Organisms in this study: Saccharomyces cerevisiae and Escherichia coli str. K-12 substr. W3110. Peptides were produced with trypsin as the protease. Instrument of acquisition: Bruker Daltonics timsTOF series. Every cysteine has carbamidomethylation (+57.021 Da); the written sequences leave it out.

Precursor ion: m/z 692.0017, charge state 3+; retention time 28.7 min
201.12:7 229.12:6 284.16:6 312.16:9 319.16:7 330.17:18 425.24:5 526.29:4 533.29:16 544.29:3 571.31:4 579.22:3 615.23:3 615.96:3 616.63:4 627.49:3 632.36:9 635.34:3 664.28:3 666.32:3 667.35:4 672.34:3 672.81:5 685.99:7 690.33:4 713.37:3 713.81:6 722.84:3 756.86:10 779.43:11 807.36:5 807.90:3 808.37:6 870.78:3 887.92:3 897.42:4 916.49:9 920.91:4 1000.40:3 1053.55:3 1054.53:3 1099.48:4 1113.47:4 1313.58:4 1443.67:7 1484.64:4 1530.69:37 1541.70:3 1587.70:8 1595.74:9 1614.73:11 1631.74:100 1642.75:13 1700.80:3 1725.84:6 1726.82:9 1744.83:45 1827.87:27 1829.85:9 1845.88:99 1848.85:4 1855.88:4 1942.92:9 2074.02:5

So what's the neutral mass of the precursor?
2072.983 Da [(m/z − 1.00728) × 3].

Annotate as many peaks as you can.
- 319.16: y3
- 533.29: y5
- 632.36: y6
- 779.43: y7
- 916.49: y8
- 1053.55: y9
- 1443.67: y12
- 1530.69: y13
- 1631.74: y14
- 1744.83: y15
- 1845.88: y16
- 615.96: y16(3+)
- 229.12: b2
- 330.17: b3
- 544.29: b5
- 1541.70: b13
- 1642.75: b14
- 756.86: y13-H2O(2+)
- 1614.73: y14-NH3
- 807.36: y14-H2O(2+)
- 1726.82: y15-H2O
- 1827.87: y16-H2O
- 312.16: b3-H2O
- 425.24: b4-H2O
- 526.29: b5-H2O
- 201.12: a2
- 685.99: parent-H2O(3+)

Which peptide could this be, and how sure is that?
1. DITLTSTCEHHFVTIDGK (secure, 99%)